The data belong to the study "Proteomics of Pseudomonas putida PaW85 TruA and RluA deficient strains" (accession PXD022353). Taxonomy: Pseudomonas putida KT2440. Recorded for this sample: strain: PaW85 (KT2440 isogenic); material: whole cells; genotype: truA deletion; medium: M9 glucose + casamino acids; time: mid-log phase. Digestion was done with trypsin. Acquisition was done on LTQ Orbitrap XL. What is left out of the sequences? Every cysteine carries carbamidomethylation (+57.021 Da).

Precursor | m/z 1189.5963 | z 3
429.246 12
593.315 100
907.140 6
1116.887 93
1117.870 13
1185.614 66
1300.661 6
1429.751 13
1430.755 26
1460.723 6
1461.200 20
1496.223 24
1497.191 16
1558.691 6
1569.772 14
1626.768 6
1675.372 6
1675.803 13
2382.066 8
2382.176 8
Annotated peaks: b4 = 429.25, y10++ = 593.32, y29+++ = 1116.89, y10 = 1185.61, y11 = 1300.66, y25++ = 1460.72, y26++ = 1496.22, y27++ = 1569.77, b14 = 1626.77, b21 = 2382.18
Ranking:
#1 FAPLFATTDEDRVYLGLVEEDPHQTYIEAVK: tentative, 60%
Observed mass: 3565.767 Da